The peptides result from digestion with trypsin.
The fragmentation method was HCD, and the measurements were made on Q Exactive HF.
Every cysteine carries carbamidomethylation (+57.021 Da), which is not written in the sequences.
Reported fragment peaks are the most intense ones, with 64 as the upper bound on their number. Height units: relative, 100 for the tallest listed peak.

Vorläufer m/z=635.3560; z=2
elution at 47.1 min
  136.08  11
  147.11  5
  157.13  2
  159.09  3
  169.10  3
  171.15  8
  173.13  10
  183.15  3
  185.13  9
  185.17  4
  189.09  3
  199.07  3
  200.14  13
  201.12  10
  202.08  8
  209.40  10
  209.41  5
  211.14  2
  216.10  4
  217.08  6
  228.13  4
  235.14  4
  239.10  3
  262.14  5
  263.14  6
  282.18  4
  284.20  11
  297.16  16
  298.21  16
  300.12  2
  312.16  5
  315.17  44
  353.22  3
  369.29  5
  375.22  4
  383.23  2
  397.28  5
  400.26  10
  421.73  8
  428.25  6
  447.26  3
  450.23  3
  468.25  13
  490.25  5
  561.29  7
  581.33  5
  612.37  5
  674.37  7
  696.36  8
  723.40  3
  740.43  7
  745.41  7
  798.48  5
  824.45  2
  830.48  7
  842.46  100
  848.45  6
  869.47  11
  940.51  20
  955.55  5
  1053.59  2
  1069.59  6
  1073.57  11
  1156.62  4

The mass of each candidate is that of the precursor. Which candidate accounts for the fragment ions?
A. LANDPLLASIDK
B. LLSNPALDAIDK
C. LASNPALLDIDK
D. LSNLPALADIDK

It's D: LSNLPALADIDK.

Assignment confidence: 0.99
Fragment annotation: 147.11 is y1; 262.14 is y2; 375.22 is y3; 490.25 is y4; 561.29 is y5; 674.37 is y6; 745.41 is y7; 842.46 is y8; 421.73 is y8++; 955.55 is y9; 1069.59 is y10; 1156.62 is y11; 201.12 is b2; 315.17 is b3; 428.25 is b4; 824.45 is y8-H2O; 297.16 is b3-H2O; 173.13 is a2; 400.26 is a4; 157.13 is internal AL-CO; 169.10 is internal PA; 183.15 is internal LP-CO; 185.13 is internal AL; 200.14 is internal NL-CO; 202.08 is internal SN; 211.14 is internal LP; 228.13 is internal NL; 282.18 is internal LPA; 353.22 is internal PALA; 468.25 is internal PALAD; 581.33 is internal PALADI